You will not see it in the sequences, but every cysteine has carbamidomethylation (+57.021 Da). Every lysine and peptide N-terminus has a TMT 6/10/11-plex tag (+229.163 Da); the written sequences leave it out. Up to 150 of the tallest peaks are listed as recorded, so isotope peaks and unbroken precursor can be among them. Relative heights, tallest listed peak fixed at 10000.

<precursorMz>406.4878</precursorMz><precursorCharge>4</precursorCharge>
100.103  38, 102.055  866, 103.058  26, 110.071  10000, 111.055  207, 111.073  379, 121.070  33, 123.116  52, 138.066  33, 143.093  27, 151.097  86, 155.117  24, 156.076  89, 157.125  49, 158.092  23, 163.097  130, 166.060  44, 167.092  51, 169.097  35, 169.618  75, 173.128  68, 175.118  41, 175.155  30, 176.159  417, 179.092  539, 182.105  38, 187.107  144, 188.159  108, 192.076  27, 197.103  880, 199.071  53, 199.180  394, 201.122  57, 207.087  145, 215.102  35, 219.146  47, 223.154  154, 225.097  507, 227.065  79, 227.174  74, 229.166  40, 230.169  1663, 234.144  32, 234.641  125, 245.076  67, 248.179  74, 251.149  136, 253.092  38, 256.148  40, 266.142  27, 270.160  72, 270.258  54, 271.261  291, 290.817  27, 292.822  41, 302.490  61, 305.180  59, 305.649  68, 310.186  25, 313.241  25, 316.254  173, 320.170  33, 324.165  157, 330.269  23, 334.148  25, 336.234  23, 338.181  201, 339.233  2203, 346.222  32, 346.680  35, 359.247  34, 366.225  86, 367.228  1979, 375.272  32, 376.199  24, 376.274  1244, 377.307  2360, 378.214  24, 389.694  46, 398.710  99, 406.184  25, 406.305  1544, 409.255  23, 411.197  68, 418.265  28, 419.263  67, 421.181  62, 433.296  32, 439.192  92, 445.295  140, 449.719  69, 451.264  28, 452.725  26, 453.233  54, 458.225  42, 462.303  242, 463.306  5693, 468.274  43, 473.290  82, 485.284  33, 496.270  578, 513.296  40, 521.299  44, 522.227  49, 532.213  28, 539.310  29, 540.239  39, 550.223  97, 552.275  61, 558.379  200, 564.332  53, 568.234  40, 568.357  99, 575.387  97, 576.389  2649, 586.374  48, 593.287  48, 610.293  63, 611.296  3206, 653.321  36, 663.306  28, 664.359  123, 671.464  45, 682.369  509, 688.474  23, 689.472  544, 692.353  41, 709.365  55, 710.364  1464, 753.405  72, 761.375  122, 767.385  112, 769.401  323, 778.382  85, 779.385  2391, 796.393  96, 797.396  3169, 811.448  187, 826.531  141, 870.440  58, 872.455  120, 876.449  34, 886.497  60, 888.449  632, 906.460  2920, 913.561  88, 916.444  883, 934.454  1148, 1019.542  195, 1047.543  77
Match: HEDVSHLLSK (99%)
Modified residues: only the fixed ones; Elemental formula: C66[13C]8H121N17[15N]2O21; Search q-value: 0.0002; Protein: Uncharacterized protein (NEMVEDRAFT_v1g85128, A7RKJ9); Species: Nematostella vectensis
Ion assignments:
mz,ion
102.055,Imm-E
103.058,Imm-E M+1
110.071,Imm-H
111.073,Imm-H M+1
169.097,internal VS-H2O
173.128,internal LS-CO
187.107,internal VS
197.103,internal SH-CO
199.180,internal LL-CO
201.122,internal LS
207.087,internal SH-H2O
215.102,internal DV
223.154,y2-H2O++
225.097,internal SH
227.065,internal ED-H2O
227.174,internal LL
230.169,intact tag
245.076,internal ED
251.149,internal HL
320.170,internal SHL-H2O
324.165,internal VSH
336.234,y4-H2O++
338.181,internal SHL
339.233,a1
346.680,b4-H2O++
359.247,y1-NH3
367.228,b1
376.274,y1
439.192,internal DVSH
445.295,y2-H2O
451.264,internal SHLL
463.306,y2
468.274,a2
496.270,b2
558.379,y3-H2O
564.332,y8++
576.389,y3
593.287,b3-H2O
611.296,b3
671.464,y4-H2O
682.369,a4
689.472,y4
692.353,b4-H2O
710.364,b4
769.401,a5
779.385,b5-H2O
797.396,b5
826.531,y5
906.460,a6
913.561,y6
916.444,b6-H2O
934.454,b6
1019.542,a7
1047.543,b7

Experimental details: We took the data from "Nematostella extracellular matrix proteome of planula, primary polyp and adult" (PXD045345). Sample: Nematostella vectensis. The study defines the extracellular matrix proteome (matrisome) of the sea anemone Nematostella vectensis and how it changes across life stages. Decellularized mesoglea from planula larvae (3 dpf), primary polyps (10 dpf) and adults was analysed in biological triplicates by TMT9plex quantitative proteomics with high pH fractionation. Sample details: material: decellularized mesoglea (extracellular matrix). Digestion of the proteins employed trypsin. Mass spectrometer: Q Exactive.